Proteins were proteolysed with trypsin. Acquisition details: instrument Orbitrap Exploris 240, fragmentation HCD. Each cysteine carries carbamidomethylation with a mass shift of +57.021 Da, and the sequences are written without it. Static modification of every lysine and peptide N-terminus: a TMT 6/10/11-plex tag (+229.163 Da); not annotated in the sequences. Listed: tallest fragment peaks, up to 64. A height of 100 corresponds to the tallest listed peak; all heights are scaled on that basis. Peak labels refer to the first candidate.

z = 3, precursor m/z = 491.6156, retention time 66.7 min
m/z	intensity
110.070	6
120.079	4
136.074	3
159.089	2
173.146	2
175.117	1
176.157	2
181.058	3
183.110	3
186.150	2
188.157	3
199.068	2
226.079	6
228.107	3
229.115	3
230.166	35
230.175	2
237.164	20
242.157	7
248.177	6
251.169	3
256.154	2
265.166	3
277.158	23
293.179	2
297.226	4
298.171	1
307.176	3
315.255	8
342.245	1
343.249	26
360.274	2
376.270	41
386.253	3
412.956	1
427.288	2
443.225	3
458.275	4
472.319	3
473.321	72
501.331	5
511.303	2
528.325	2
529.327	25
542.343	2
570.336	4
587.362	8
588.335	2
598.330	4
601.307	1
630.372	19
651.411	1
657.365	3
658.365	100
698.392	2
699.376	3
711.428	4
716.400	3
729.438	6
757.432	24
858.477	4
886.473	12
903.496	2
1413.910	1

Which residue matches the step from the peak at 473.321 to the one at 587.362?
The gap is 114.041, which matches asparagine (N), residue mass 114.043.

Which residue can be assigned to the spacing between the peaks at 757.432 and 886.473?
The difference is 129.041, which corresponds to glutamate (E), residue mass 129.043.

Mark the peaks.
y1 376.270
y2 473.321
y2(2+) 237.164
y3 587.362
y4 716.400
b1 343.249
b2 529.327
b3 658.365
b4 757.432
b5 886.473
y3-17 570.336
y4-18 698.392
y4-17 699.376
a1 315.255
a2 501.331
a3 630.372
a4 729.438
a5 858.477
internal EV 229.115
W immonium 159.089
intact tag 230.166

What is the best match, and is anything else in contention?
1. LWEVENPK 99%

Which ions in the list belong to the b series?
b1, b2, b3, b4 and b5.

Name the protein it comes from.
WD repeat-containing protein 70 (Wdr70, Q3TWF6), residues 313 to 320.